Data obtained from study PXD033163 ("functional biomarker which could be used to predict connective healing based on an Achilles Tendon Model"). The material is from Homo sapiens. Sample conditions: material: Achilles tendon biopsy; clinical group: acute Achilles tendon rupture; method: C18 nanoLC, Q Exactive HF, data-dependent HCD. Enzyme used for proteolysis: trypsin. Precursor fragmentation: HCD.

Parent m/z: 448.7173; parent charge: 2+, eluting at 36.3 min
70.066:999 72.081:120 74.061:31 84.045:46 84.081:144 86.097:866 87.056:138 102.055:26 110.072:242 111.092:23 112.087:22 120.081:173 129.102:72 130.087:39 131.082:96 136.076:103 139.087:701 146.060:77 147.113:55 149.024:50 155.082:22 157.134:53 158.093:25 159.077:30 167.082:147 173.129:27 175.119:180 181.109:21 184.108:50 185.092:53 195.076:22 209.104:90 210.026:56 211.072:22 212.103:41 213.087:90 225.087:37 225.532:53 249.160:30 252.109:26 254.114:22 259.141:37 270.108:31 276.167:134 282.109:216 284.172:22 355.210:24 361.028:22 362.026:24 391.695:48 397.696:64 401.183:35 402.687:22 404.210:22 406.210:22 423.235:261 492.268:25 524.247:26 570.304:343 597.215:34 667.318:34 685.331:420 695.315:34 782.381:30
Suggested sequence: (cam)-GPDFFTR (80%)
Fragment assignments: imm. P at 70.066, imm. T at 74.061, a1 at 87.056, imm. R-NH3 at 112.087, imm. F at 120.081, y1-NH3 at 158.093, y1 at 175.119, a2 at 184.108, internal PD-CO at 185.092, b2 at 212.103, internal PD at 213.087, y2-NH3 at 259.141, y2 at 276.167, y6^2 at 391.695, y3-NH3 at 406.210, y3 at 423.235, y4 at 570.304, y5-H2O at 667.318, y5 at 685.331, y6 at 782.381